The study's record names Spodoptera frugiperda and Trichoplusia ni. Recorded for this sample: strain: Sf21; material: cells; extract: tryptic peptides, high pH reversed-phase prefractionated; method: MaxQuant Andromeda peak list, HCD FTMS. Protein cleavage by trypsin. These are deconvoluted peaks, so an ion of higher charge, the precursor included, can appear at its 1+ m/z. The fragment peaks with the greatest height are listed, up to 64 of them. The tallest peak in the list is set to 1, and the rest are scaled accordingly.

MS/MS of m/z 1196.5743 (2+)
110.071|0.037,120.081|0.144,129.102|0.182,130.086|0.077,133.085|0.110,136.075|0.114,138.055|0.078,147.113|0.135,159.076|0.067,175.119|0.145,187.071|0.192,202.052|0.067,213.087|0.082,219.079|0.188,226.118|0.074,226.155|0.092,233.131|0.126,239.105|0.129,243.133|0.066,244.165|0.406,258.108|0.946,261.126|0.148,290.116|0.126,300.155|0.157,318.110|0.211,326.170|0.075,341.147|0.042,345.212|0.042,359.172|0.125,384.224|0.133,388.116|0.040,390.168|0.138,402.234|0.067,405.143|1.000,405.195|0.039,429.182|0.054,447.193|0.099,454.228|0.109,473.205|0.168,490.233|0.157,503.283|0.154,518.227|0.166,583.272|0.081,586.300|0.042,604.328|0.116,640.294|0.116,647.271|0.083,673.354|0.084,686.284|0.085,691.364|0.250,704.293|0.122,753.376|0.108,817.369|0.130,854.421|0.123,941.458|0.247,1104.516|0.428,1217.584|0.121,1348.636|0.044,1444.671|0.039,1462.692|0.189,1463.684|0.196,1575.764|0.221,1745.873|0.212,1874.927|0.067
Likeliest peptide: DAAM[Oxidation]IEGLINMIYSYSTTGTPK
Confidence in the match: 99%
Next best: none in contention
Modifications: oxidation on M4 | Elemental formula: C104H166N24O36S2 | Theoretical neutral mass: 2391.1338 Da | Error: +0.1 ppm | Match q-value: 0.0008 | Precursor neutral mass: 2391.134 Da | Order not fixed by the main ion series: D1-A2
Marked peaks: 129.10 is y_1-H2O | 130.09 is y_1-NH3 | 136.08 is imm(Y) | 147.11 is y_1 | 159.08 is a_2 | 187.07 is b_2 | 219.08 is AM[Oxidation] internal | 226.16 is y_2-H2O | 233.13 is M[Oxidation]I-CO internal | 243.13 is IE internal | 244.17 is y_2 | 258.11 is b_3 | 261.13 is M[Oxidation]I internal | 290.12 is AAM[Oxidation] internal | 300.16 is IEG internal | 341.15 is b_4-CH4SO | 345.21 is y_3 | 359.17 is INM internal | 384.22 is y_4-H2O | 390.17 is M[Oxidation]IE internal | 402.23 is y_4 | 405.14 is b_4 | 447.19 is M[Oxidation]IEG internal | 454.23 is b_5-CH4SO | 490.23 is a_5 | 503.28 is y_5 | 518.23 is b_5 | 583.27 is b_6-CH4SO | 604.33 is y_6 | 640.29 is b_7-CH4SO | 647.27 is b_6 | 673.35 is y_7-H2O | 686.28 is b_7-H2O | 691.36 is y_7 | 704.29 is b_7 | 753.38 is b_8-CH4SO | 817.37 is b_8 | 854.42 is y_8 | 941.46 is y_9 | 1104.52 is y_10 | 1217.58 is y_11 | 1348.64 is y_12 | 1444.67 is y_13-H2O | 1462.69 is y_13 | 1463.68 is y_13 iso1 | 1575.76 is y_14 | 1745.87 is y_16 | 1874.93 is y_17